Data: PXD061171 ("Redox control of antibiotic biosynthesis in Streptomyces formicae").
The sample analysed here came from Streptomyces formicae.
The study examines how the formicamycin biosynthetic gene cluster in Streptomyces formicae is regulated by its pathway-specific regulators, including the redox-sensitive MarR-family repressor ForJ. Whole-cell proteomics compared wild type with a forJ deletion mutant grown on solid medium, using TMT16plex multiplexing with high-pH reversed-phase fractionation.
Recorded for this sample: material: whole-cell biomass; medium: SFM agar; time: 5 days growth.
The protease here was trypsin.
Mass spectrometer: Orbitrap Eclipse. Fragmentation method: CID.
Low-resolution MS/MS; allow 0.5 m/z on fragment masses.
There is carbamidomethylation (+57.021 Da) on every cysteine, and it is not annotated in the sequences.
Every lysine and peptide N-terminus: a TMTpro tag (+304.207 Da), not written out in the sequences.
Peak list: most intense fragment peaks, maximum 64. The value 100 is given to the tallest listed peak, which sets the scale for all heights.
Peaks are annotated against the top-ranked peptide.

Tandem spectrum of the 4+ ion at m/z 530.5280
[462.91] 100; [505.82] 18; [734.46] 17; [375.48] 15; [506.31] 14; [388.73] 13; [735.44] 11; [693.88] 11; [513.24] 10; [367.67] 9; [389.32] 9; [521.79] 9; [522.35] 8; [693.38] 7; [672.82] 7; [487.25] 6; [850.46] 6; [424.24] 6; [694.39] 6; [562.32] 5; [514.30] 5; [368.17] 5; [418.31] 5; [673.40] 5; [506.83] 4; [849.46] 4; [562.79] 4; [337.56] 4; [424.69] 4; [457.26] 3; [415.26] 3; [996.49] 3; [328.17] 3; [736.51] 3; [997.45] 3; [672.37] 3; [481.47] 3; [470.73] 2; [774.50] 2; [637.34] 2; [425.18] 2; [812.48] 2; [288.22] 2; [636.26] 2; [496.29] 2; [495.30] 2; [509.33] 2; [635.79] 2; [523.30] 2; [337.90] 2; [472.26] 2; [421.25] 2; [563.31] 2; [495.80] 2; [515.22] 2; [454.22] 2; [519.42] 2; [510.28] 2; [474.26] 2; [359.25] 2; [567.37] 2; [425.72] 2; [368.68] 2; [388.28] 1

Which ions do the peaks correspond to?
y4 = 522.35; y5 = 637.34; y6 = 734.46; y6 2+ = 367.67; y7 = 849.46; y8 = 996.49; y11 2+ = 672.37; b4 2+ = 388.73; b6 2+ = 505.82; b7 3+ = 375.48; b9 2+ = 693.38; b9 3+ = 462.91; y4 iso1 = 523.30

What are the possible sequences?
REGEPHLFDPDTVFR - 99%

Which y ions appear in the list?
y4, y5, y6, y7, y8 and y11.

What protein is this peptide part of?
Glutamate synthase [NADPH] large chain (KY5_2001c, A0A291Q5M9), residues 810 to 824.

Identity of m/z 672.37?
m/z 672.37 is identified as y11 2+, representing the last 11 residues (PHLFDPDTVFR), charge 2+.

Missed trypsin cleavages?
1 missed, following R1.